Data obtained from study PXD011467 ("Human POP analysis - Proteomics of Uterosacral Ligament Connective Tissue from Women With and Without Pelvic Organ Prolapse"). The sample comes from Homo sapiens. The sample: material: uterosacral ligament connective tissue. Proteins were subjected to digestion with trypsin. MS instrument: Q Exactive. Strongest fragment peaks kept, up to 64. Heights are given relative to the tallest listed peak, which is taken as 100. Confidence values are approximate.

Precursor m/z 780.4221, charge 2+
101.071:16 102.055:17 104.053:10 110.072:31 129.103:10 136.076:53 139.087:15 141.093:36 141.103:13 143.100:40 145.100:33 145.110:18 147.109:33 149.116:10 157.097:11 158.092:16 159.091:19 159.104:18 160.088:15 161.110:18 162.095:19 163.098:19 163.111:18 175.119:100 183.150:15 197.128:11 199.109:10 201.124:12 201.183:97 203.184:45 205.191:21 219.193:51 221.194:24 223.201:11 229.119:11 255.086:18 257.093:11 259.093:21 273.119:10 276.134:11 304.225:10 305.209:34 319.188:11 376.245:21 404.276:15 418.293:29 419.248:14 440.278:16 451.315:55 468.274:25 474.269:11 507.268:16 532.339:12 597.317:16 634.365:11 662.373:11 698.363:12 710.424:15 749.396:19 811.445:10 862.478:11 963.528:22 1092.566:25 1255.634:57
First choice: (+304.21)-YETLFQALDR
Posterior probability: 99%
Mods: an iTRAQ 8-plex tag on the N-terminus
Matched intensity: 26%
Bonds covered: 6 of 9
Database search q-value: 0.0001
Source protein: Mitochondrial adenyl nucleotide antiporter SLC25A24 (SLC25A24, Q6NUK1)
Taxon: Homo sapiens
Residues whose order the peaks leave open: F5-Q6, A7-D9
Assignments: 175.12 y1; 474.27 y4; 749.40 y6; 862.48 y7; 963.53 y8; 1092.57 y9; 468.27 b1; 597.32 b2; 698.36 b3; 811.45 b4; 158.09 y1-17; 273.12 y2-17; 440.28 a1; 101.07 imm Q; 102.06 imm E; 136.08 imm Y